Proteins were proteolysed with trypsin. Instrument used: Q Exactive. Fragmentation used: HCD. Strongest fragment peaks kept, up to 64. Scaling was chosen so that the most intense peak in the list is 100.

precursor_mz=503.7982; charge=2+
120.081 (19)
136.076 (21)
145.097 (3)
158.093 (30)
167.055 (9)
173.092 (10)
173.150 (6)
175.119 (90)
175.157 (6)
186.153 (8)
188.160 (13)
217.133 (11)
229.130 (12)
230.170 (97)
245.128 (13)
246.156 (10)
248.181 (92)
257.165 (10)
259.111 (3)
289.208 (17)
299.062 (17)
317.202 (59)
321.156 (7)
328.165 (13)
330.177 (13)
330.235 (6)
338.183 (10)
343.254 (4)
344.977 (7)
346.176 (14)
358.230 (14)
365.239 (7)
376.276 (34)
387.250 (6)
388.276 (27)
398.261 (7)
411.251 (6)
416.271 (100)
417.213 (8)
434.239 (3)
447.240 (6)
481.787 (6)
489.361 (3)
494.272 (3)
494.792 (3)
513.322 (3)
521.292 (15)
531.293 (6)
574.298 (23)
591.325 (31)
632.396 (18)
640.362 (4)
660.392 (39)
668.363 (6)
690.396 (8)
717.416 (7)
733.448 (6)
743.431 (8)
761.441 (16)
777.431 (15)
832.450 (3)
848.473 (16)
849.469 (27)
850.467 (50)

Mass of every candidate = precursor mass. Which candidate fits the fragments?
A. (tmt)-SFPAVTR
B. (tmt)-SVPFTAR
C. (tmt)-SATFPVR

B, (tmt)-SVPFTAR. Matched b and y fragment ions: 3 for A, 10 for B and 3 for C.

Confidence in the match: high
Fragment assignments: 120.081 = Imm-F, 145.097 = int TA-CO, 158.093 = y1-NH3, 173.092 = int TA, 175.119 = y1, 217.133 = int PF-CO, 229.130 = y2-NH3, 230.170 = cleaved tag, 245.128 = int PF, 246.156 = y2, 289.208 = a1, 317.202 = b1, 328.165 = int PFT-H2O, 330.177 = y3-NH3, 346.176 = int PFT, 388.276 = a2, 398.261 = b2-H2O, 416.271 = b2, 417.213 = int PFTA, 494.272 = y4, 494.792 = precursor-H2O^2+, 513.322 = b3, 574.298 = y5-NH3, 591.325 = y5, 632.396 = a4, 660.392 = b4, 690.396 = y6, 733.448 = a5, 743.431 = b5-H2O, 761.441 = b5